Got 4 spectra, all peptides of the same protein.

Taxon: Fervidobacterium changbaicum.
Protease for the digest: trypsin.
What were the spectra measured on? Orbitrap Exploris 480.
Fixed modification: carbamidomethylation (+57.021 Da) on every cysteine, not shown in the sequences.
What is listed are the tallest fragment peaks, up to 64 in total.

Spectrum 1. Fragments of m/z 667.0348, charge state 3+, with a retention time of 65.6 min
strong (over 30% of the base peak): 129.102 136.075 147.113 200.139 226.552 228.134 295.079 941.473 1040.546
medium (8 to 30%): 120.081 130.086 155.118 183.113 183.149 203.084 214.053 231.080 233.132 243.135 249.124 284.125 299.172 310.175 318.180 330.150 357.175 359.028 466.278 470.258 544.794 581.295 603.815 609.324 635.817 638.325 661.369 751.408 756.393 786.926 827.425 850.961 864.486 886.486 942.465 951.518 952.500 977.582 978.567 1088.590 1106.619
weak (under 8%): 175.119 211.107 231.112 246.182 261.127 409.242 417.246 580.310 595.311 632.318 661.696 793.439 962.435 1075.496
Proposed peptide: NLAKEIIEHGTIMTTTVK (99%)
Fragment matches: 129.10 -> y1-H2O | 130.09 -> y1-NH3 | 147.11 -> y1 | 200.14 -> a2 | 211.11 -> b2-NH3 | 228.13 -> b2 | 246.18 -> y2 | 299.17 -> b3 | 544.79 -> y10^2 | 595.31 -> b11-NH3^2 | 786.93 -> y14^2 | 850.96 -> y15^2 | 886.49 -> y16^2 | 951.52 -> y9 | 1088.59 -> y10
Probably co-isolated: M[+15.9949]M[+15.9949]VNAFAEVYK/2 at m/z 667.81, with 295.08 -> b2 | 310.18 -> y2 | 409.24 -> y3 | 609.32 -> y5 | 756.39 -> y6 | 827.43 -> y7 | 941.47 -> y8 | 1040.55 -> y9

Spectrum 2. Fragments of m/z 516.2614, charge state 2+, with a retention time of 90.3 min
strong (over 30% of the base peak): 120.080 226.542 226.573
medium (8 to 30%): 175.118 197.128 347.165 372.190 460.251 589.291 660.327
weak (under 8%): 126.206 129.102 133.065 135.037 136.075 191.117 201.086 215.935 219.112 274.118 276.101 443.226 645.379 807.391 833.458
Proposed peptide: [-17.0265]-QIFAELGDR (99%)
Fragment matches: 120.08 -> F immonium | 175.12 -> y1 | 191.12 -> int. FA-CO | 197.13 -> a2 | 201.09 -> int. AE | 219.11 -> int. FA | 347.17 -> y3 | 372.19 -> b3 | 443.23 -> b4 | 460.25 -> y4 | 589.29 -> y5 | 660.33 -> y6 | 807.39 -> y7

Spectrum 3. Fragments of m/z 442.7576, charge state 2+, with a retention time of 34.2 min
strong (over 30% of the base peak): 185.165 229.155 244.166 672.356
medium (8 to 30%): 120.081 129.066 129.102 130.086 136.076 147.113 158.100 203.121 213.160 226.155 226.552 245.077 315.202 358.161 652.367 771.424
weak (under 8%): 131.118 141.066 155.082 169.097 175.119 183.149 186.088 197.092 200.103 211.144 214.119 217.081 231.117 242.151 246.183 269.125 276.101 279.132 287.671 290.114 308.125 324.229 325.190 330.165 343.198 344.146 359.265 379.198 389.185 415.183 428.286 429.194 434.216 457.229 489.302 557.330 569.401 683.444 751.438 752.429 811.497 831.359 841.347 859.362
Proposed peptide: LVDEIAPK (99%)
Fragment matches: 129.10 -> y1-H2O | 130.09 -> y1-NH3 | 147.11 -> y1 | 169.10 -> int. AP | 185.17 -> a2 | 213.16 -> b2 | 217.08 -> int. DE-CO | 226.16 -> y2-H2O | 244.17 -> y2 | 245.08 -> int. DE | 315.20 -> y3 | 344.15 -> int. VDE | 358.16 -> int. DEI | 428.29 -> y4 | 429.19 -> int. DEIA | 457.23 -> b4 | 557.33 -> y5 | 672.36 -> y6 | 771.42 -> y7

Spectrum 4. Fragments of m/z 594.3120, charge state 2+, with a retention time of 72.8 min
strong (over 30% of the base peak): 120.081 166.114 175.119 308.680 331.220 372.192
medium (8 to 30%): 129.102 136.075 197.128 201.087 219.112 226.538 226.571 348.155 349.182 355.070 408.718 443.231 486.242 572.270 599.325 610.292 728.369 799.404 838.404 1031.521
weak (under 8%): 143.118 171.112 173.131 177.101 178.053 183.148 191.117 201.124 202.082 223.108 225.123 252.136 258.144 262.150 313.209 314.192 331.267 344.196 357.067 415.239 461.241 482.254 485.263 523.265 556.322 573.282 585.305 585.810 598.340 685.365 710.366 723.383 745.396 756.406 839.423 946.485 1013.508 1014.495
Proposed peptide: [-17.0265]-QIFAELGDRR (99%)
Fragment matches: 120.08 -> F immonium | 143.12 -> int. LG-CO | 171.11 -> int. LG | 175.12 -> y1 | 191.12 -> int. FA-CO | 197.13 -> a2 | 201.09 -> int. AE | 219.11 -> int. FA | 225.12 -> b2 | 308.68 -> y5^2 | 313.21 -> y2-H2O | 314.19 -> y2-NH3 | 331.22 -> y2 | 344.20 -> a3 | 348.16 -> int. FAE | 372.19 -> b3 | 408.72 -> y7^2 | 443.23 -> b4 | 461.24 -> int. IFAE | 482.25 -> y8^2 | 485.26 -> y4-H2O | 486.24 -> y4-NH3 | 572.27 -> b5 | 585.31 -> precursor-H2O^2 | 585.81 -> precursor-H2O^2 isotope | 598.34 -> y5-H2O | 599.33 -> y5-NH3 | 728.37 -> y6-NH3 | 745.40 -> y6 | 799.40 -> y7-NH3 | 1013.51 -> b9

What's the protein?
Large ribosomal subunit protein bL17 (rplQ, A0ABX5QRJ0).

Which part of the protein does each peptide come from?
NLAKEIIEHGTIMTTTVK (23-40), QIFAELGDR (75-83), QIFAELGDRR (75-84), LVDEIAPK (89-96).

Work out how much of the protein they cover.
36 out of 128 residues (28%).